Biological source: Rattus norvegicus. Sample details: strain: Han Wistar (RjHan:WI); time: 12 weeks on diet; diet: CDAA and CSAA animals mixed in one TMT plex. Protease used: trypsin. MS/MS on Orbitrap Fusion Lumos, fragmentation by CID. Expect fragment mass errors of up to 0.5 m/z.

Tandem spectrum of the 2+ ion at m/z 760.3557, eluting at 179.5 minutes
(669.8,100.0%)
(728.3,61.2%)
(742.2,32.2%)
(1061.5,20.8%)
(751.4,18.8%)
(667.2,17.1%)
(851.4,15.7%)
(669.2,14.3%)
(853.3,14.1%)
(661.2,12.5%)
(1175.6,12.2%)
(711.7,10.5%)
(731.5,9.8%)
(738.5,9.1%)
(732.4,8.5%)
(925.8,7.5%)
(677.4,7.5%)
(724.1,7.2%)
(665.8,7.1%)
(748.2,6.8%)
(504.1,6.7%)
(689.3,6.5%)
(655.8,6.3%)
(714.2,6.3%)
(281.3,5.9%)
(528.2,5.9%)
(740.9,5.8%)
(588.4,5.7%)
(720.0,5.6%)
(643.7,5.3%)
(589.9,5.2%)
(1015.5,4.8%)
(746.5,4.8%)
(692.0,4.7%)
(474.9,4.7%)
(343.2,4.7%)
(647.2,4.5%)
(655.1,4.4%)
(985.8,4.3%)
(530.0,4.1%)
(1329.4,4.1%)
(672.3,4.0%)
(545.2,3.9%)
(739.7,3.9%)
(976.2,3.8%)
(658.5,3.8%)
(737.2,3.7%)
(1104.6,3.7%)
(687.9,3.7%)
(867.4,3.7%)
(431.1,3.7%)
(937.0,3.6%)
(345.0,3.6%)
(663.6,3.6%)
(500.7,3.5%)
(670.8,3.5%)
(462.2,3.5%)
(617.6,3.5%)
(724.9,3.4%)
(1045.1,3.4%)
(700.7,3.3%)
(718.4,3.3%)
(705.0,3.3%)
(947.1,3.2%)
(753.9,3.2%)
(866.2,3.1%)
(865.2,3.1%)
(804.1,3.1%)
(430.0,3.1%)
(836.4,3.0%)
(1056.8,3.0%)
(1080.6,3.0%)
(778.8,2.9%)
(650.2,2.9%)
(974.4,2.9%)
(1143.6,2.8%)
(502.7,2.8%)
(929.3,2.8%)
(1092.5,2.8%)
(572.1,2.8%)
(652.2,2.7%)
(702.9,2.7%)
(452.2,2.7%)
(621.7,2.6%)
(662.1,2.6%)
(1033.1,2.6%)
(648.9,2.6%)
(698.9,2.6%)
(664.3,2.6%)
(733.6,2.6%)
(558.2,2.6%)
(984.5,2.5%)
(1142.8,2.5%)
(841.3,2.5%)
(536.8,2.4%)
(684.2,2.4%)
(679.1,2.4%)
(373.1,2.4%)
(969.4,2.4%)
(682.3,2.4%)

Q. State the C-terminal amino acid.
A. Tyrosine, symbol Y.

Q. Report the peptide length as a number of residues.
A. 10 residues long.

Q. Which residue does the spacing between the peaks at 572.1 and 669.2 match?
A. A residue mass of 97.1, that of proline (P), matches the observed gap of 97.1.

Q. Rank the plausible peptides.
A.
1. (tmt)-NC(cam)YPSPLNYY (confident)

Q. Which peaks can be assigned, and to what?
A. [(345.0, "y2"), (572.1, "y4"), (669.2, "y5"), (853.3, "y7"), (504.1, "b2"), (667.2, "b3"), (851.4, "b5"), (1061.5, "b7"), (1175.6, "b8"), (652.2, "y5-NH3"), (650.2, "b3-NH3"), (751.4, "parent-H2O^2")]

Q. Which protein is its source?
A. Methionine aminopeptidase (Metap1, D3ZE72), residues 210 to 219 (not unique: other genes encoding it, 1).

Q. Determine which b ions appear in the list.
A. b2, b3, b5, b7 and b8.

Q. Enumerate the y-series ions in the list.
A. y2, y4, y5 and y7.

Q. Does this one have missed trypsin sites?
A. There are none.